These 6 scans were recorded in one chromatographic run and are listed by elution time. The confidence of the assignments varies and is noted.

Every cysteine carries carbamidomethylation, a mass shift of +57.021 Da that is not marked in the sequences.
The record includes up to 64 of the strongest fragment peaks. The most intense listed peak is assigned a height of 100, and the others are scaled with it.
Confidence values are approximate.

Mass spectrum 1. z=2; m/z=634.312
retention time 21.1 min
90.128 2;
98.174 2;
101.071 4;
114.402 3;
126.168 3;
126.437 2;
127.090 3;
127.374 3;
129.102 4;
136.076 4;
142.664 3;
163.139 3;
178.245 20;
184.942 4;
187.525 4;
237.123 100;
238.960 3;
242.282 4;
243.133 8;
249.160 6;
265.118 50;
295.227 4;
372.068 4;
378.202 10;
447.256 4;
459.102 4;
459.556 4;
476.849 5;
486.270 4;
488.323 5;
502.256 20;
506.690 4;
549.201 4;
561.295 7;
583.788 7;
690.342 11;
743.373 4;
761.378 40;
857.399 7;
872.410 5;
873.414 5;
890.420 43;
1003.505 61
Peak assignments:
m/z 447.256: y4
m/z 561.295: y5 +N
m/z 690.342: y6 +E
m/z 761.378: y7 +A
m/z 890.420: y8 +E
m/z 1003.505: y9 +L
m/z 502.256: y9^2+
m/z 583.788: y10^2+ +Y
m/z 265.118: b2 +TY
m/z 378.202: b3 +L
m/z 129.102: y1-18
m/z 743.373: y7-18
m/z 872.410: y8-18
m/z 237.123: a2
m/z 243.133: int(LE)
m/z 136.076: imm Y
m/z 873.414: y8-18 iso1
Proposed peptide: TYLEAENGKDK, 99%
Share of listed intensity explained: 78%
Order not fixed by the main ion series: G8-K11

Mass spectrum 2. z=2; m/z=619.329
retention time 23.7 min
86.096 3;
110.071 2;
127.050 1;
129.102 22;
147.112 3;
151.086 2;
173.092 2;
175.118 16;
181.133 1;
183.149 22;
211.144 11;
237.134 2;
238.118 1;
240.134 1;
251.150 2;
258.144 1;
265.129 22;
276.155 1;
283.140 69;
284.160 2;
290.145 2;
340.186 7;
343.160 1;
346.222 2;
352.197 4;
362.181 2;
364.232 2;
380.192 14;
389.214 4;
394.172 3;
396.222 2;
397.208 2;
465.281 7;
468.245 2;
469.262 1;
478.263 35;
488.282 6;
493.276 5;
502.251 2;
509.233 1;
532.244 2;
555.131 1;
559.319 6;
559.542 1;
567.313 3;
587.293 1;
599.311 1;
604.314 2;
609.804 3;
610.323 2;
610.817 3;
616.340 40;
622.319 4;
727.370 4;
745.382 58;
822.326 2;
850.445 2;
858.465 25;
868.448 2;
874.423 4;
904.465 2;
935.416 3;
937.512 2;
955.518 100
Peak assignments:
m/z 175.118: y1 +R
m/z 290.145: y2 +D
m/z 389.214: y3 +V
m/z 488.282: y4 +V
m/z 559.319: y5 +A
m/z 616.340: y6 +G
m/z 745.382: y7 +E
m/z 858.465: y8 +I
m/z 955.518: y9 +P
m/z 478.263: y9^2+
m/z 283.140: b3 +N[-17.0265]GK
m/z 380.192: b4 +P
m/z 493.276: b5 +I
m/z 622.319: b6 +E
m/z 599.311: y6-17
m/z 727.370: y7-18
m/z 937.512: y9-18
m/z 469.262: y9-18^2+
m/z 265.129: b3-18
m/z 362.181: b4-18
m/z 127.050: a2
m/z 352.197: a4
m/z 465.281: a5
m/z 610.323: prec-18^2+
m/z 610.817: prec-17^2+
m/z 183.149: int(PI-28)
m/z 211.144: int(PI)
m/z 340.186: int(PIE)
m/z 397.208: int(PIEG)
m/z 468.245: int(PIEGA)
m/z 567.313: int(PIEGAV)
m/z 86.096: imm L/I
Proposed peptide: N[-17.0265]GKPIEGAVVDR, 65%

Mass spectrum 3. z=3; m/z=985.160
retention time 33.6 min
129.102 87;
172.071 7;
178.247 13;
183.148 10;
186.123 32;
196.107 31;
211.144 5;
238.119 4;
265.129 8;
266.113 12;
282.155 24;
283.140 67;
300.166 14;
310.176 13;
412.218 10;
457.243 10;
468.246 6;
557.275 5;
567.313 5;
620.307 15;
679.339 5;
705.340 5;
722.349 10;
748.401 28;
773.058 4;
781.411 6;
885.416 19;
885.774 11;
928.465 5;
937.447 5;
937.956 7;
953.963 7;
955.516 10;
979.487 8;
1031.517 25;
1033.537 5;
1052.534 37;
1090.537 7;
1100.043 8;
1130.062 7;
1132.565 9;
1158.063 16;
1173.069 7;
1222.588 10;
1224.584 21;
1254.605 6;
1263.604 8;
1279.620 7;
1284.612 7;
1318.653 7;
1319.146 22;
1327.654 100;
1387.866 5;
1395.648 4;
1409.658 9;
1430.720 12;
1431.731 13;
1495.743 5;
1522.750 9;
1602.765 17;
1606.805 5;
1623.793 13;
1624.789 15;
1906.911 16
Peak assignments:
m/z 310.176: y2 +YK
m/z 457.243: y3 +F
m/z 620.307: y4 +Y
m/z 748.401: y5 +K
m/z 1031.517: y8 +PAD
m/z 1132.565: y9 +T
m/z 1430.720: y12 +GQI
m/z 1602.765: y14 +GD
m/z 937.447: y16^2+ +RN[+0.9840]
m/z 1158.063: y21^2+
m/z 1222.588: y22^2+ +E
m/z 1327.654: y24^2+ +PI
m/z 172.071: b2 +NG
m/z 300.166: b3 +K
m/z 129.102: y1-18
m/z 1318.653: y24-18^2+
m/z 1319.146: y24-17^2+
m/z 282.155: b3-18
m/z 283.140: b3-17
m/z 679.339: b7-17
m/z 979.487: prec-17^3+
m/z 183.148: int(PI-28)
m/z 186.123: int(GK)
m/z 211.144: int(PI)
m/z 412.218: int(PADK)
m/z 468.246: int(PIEGA)
m/z 567.313: int(PIEGAV)
m/z 722.349: int(PADKYF)
m/z 937.956: y16^2+ iso1
m/z 1431.731: y12 iso1
Proposed peptide: NGKPIEGAVVDRN[+0.9840]GDGQITPADKYFYK, 80%; NGKPIEGAVVDRNGDGQ[+0.9840]ITPADKYFYK, 10%

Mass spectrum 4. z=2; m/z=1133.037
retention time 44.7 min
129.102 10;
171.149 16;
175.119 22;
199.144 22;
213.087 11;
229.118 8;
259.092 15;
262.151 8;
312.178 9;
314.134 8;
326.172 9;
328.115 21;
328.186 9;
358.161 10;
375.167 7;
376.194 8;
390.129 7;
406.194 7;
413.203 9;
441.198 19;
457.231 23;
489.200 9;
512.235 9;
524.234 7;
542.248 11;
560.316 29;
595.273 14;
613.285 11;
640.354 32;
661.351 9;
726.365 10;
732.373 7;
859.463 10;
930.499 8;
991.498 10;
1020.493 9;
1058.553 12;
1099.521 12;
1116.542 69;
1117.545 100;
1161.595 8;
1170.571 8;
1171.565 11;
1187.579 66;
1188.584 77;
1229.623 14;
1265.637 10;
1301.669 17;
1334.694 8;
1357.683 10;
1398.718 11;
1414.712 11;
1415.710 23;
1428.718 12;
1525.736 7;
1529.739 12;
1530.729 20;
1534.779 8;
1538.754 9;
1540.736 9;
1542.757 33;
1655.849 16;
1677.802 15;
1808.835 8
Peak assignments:
m/z 175.119: y1 +R
m/z 312.178: y2 +H
m/z 640.354: y5 +TLN
m/z 1116.542: y9
m/z 1187.579: y10 +A
m/z 1414.712: y12 +NI
m/z 1529.739: y13 +D
m/z 199.144: b2 +VV
m/z 328.186: b3 +E
m/z 457.231: b4 +E
m/z 1099.521: y9-17
m/z 171.149: a2
m/z 358.161: int(VEE)
m/z 489.200: int(VEEM)
m/z 1117.545: y9 iso1
m/z 1188.584: y10 iso1
m/z 1415.710: y12 iso1
Proposed peptide: VVEEMFDNIAPTYDTLNHR picked at isotope +1, 98%
Share of listed intensity explained: 49%
Order not fixed by the main ion series: M5-F6, N8-I9, P11-D14, T15-N17

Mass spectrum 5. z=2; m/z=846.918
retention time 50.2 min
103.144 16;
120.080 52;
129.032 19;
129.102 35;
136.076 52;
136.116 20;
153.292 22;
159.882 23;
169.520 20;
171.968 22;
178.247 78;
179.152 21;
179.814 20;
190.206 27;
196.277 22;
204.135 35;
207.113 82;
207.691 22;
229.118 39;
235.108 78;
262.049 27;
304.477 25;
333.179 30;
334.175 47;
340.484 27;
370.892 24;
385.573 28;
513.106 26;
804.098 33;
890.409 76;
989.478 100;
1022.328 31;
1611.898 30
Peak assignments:
m/z 204.135: y2 +GK
m/z 333.179: y3 +E
m/z 890.409: y8
m/z 989.478: y9 +V
m/z 235.108: b2 +SF
m/z 334.175: b3 +V
m/z 129.102: y1-18
m/z 207.113: a2
m/z 229.118: int(VE)
m/z 120.080: imm F
Proposed peptide: SFVEQLVEEDIAEGK, 90%
Share of listed intensity explained: 47%
Order not fixed by the main ion series: S1-F2, E4-L6, E8-A12, G14-K15

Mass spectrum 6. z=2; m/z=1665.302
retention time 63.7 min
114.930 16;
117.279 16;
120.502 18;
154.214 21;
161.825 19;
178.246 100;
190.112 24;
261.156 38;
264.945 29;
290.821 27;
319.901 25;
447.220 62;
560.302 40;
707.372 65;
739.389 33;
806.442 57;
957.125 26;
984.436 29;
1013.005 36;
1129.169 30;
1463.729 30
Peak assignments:
m/z 261.156: y2 +NK
m/z 447.220: y4 +AD
m/z 560.302: y5 +L
m/z 707.372: y6 +F
m/z 806.442: y7 +V
Proposed peptide: LQQGDGGSLEM[+15.9949]TSLDLAEASEFEVVFLADNK, 40%; LQ[+0.9840]QGDGGSLEMTSLDLSKASEFEVVFLADNK, 10%; LQQ[+0.9840]GDGGSLEMTSLDLSKASEFEVVFLADNK, 5%

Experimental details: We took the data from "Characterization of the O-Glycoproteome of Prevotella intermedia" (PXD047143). The sample analysed here came from Prevotella intermedia ATCC 25611 = DSM 20706. Conditions of this sample: strain: ATCC 25611. Proteolysis: trypsin. Acquisition was done on Orbitrap Fusion Lumos.